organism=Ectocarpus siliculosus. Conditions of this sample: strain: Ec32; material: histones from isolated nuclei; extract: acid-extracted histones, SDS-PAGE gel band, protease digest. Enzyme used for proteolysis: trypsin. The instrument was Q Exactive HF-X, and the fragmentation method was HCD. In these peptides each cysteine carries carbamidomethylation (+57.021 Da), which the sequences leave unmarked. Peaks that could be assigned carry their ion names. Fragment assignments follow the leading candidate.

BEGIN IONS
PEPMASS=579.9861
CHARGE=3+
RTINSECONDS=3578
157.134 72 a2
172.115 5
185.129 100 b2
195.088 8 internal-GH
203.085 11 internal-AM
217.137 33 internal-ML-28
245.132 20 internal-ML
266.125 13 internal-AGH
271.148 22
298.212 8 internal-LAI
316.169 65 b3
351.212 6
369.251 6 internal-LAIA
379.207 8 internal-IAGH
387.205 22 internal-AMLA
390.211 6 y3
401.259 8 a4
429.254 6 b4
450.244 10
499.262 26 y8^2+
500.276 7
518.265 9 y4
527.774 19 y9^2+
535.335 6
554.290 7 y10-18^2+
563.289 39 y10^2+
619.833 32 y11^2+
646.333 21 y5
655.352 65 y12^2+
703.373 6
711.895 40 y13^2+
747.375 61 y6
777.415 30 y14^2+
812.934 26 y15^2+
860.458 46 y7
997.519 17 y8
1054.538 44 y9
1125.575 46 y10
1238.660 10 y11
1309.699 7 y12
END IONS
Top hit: IAMLAIAGHLTQQNTR
Match confidence: 0.99
Molecular formula: C74H128N24O22S
Monoisotopic mass: 1736.9356 Da
Error: +0.5 ppm
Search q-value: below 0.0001
Precursor neutral mass: 1736.936 Da
Stretches of unproven order: N14-R16